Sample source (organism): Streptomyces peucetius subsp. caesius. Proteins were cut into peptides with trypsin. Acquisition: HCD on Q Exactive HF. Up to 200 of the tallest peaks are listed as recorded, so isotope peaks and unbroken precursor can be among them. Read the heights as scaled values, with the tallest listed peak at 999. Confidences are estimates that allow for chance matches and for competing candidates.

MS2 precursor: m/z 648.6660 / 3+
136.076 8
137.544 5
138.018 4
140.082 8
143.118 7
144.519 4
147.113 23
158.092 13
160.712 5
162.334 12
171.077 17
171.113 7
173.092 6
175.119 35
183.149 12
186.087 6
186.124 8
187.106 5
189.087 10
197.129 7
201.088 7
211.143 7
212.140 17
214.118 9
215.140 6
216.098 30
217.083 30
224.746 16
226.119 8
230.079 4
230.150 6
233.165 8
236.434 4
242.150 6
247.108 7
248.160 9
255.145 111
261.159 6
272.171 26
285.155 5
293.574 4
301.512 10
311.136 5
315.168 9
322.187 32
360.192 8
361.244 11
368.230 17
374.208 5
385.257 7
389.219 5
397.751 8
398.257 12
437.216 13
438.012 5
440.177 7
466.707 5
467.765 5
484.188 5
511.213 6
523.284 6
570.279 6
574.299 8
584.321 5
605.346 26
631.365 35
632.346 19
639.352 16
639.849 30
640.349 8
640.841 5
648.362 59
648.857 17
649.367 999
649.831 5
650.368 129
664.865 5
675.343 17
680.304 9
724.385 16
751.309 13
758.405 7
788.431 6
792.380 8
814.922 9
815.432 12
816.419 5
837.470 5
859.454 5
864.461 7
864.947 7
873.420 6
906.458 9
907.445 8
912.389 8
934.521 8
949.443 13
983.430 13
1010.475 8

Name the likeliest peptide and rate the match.
TDVNGETRHPLYAELTK
ID confidence: 99%
Other candidates: -

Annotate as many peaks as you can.
136.076: imm Y; 147.113: y_1; 189.087: a_2; 217.083: b_2; 230.150: y_2-18; 248.160: y_2; 361.244: y_3; 467.765: y_8^2; 605.346: y_10-18^2; 664.865: y_11^2; 724.385: y_6; 792.380: b_14^2; 814.922: y_14^2; 837.470: y_7; 864.461: y_15^2; 934.521: y_8; 1010.475: b_9

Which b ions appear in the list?
b2, b9 and b14.

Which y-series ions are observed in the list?
y1, y2, y3, y6, y7, y8, y11, y14 and y15.